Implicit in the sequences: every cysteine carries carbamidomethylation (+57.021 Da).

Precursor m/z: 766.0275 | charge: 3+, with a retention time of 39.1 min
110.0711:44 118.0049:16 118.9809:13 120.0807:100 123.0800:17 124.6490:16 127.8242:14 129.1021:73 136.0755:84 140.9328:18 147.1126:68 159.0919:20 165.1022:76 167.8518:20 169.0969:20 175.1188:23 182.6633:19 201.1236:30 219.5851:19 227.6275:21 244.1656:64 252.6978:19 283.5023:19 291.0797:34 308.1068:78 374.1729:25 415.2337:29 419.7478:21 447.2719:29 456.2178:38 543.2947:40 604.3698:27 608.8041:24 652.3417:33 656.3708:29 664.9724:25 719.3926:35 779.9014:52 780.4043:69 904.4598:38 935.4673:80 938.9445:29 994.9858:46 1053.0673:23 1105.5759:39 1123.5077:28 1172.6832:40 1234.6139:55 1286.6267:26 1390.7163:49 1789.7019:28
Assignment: FCLSDDPAGVEGISEN[+0.9840]KSELK, 0.90
Modified residues: deamidation on N16
Calculated monoisotopic mass: 2295.0577 Da
Precursor mass error: +1.3 ppm
Matched intensity: 42%
Backbone bonds with an ion: 9 of 20
Neutral mass: 2295.061 Da
Order taken from the database: F1-C2, L3-D6, P7-A8, G9-V10, G12-I13, S14-E15, K17-L20
Annotation:
110.0711 44 n/a
118.0049 16 n/a
118.9809 13 n/a
120.0807 100 imm(F)
123.0800 17 n/a
124.6490 16 n/a
127.8242 14 n/a
129.1021 73 y1-H2O
136.0755 84 n/a
140.9328 18 n/a
147.1126 68 y1
159.0919 20 n/a
165.1022 76 n/a
167.8518 20 n/a
169.0969 20 n/a
175.1188 23 n/a
182.6633 19 n/a
201.1236 30 n/a
219.5851 19 n/a
227.6275 21 n/a
244.1656 64 n/a
252.6978 19 n/a
283.5023 19 n/a
291.0797 34 n/a
308.1068 78 b2
374.1729 25 n/a
415.2337 29 n/a
419.7478 21 n/a
447.2719 29 n/a
456.2178 38 n/a
543.2947 40 n/a
604.3698 27 y5
608.8041 24 y11-H2O++
652.3417 33 n/a
656.3708 29 n/a
664.9724 25 n/a
719.3926 35 y6
779.9014 52 y15++
780.4043 69 y15++ isotope
904.4598 38 n/a
935.4673 80 y8
938.9445 29 n/a
994.9858 46 y19++
1053.0673 23 n/a
1105.5759 39 y10
1123.5077 28 n/a
1172.6832 40 n/a
1234.6139 55 y11
1286.6267 26 n/a
1390.7163 49 y13
1789.7019 28 n/a

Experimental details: Biological source: Prevotella intermedia ATCC 25611 = DSM 20706. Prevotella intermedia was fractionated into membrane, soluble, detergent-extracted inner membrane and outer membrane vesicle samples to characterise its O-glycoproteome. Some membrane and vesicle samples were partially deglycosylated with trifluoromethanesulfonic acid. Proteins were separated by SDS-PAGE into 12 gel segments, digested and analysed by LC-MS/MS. The sample: strain: ATCC 25611. enzyme=trypsin. The instrument was Orbitrap Fusion Lumos.